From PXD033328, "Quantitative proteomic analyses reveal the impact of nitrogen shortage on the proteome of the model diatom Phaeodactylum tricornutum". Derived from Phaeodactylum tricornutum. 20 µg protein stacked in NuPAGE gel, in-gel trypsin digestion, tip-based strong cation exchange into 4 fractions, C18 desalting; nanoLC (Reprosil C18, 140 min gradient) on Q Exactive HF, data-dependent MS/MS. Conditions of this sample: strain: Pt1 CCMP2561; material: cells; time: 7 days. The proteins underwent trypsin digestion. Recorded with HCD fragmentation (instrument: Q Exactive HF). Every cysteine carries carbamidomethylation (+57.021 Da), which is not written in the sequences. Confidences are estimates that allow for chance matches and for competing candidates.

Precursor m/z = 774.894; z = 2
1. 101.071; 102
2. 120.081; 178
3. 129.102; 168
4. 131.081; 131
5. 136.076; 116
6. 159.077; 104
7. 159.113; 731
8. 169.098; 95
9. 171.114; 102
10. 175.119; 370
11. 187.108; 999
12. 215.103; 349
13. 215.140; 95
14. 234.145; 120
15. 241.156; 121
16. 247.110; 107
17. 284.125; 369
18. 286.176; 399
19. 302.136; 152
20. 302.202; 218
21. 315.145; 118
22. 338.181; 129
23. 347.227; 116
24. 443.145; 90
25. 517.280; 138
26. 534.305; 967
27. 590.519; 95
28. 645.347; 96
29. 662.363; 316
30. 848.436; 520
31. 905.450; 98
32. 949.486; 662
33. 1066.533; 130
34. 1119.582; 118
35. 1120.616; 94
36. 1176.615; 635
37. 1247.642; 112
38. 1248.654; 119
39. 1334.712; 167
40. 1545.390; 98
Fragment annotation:
| m/z | ion |
|---|---|
| 175.119 | y1 +R |
| 338.181 | y2 +Y |
| 534.305 | y4 +PV |
| 662.363 | y5 +Q |
| 848.436 | y6 +W |
| 949.486 | y7 +T |
| 1119.582 | y9 +GL |
| 1176.615 | y10 +G |
| 1247.642 | y11 +A |
| 215.103 | b2 +VD |
| 302.136 | b3 +S |
| 517.280 | y4-NH3 |
| 284.125 | b3-H2O |
| 187.108 | a2 |
| 131.081 | internal SA-CO |
| 159.077 | internal SA |
| 171.114 | internal GL |
| 215.140 | internal LT |
| 315.145 | internal WQ |
| 101.071 | imm Q |
| 136.076 | imm Y |
| 1248.654 | y11 iso1 |
Match: VDSAGGLTWQPVYR (firm)
Chemical formula: C70H105N19O21 | Backbone bonds with an ion: 10 of 13 | Protein: C2 domain-containing protein (PHATRDRAFT_8678, B7FQ42) | Protein positions: 112-125